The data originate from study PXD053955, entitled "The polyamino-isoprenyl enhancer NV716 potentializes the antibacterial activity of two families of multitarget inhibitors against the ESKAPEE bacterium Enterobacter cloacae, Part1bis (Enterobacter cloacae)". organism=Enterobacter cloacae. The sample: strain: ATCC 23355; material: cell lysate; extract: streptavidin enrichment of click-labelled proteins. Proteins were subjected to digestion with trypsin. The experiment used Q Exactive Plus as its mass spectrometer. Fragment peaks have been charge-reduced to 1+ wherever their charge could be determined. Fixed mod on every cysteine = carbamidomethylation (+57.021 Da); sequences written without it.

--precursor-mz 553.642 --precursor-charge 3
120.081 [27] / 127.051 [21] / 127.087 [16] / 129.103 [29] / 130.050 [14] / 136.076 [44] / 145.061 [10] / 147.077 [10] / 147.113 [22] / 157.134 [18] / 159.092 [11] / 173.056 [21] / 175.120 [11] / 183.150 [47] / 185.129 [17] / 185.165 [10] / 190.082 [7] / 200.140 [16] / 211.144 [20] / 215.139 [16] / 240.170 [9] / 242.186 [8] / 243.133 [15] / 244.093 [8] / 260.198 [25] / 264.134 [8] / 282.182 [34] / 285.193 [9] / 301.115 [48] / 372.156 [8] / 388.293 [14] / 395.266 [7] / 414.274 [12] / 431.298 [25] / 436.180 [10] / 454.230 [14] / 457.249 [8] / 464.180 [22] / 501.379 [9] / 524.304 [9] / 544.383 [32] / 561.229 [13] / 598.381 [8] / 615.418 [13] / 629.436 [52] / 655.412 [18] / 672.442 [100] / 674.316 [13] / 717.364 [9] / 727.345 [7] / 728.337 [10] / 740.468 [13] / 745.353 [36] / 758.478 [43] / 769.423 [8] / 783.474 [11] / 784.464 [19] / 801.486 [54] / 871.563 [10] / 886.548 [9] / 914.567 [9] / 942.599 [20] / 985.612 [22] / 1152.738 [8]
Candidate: GDQYPIALEGALK(+43.01)LK
Certainty: 90%
Chemical formula: C75H123N19O23
Monoisotopic mass: 1657.9039 Da
Bonds covered: 13 of 14
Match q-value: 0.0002
Precursor neutral mass: 1657.904 Da
Fragment matches:
* 129.103 = y1-H2O+
* 136.076 = Y immonium
* 145.061 = a2+
* 147.113 = y1+
* 157.134 = internal IA-CO
* 173.056 = b2+
* 183.150 = internal PI-CO
* 185.129 = internal IA
* 211.144 = internal PI
* 215.139 = internal LE-CO
* 242.186 = y2-H2O+
* 243.133 = internal LE
* 244.093 = internal DQ
* 260.198 = y2+
* 282.182 = internal PIA
* 285.193 = internal LK(+43.01)
* 301.115 = b3+
* 395.266 = internal PIAL
* 414.274 = y3-NH3+
* 431.298 = y3+
* 436.180 = a4+
* 464.180 = b4+
* 544.383 = y4+
* 561.229 = b5+
* 598.381 = y11++
* 615.418 = y5+
* 655.412 = y6-NH3+
* 672.442 = y6+
* 674.316 = b6+
* 727.345 = b7-H2O+
* 745.353 = b7+
* 783.474 = y7-H2O+
* 784.464 = y7-NH3+
* 801.486 = y7+
* 914.567 = y8+
* 985.612 = y9+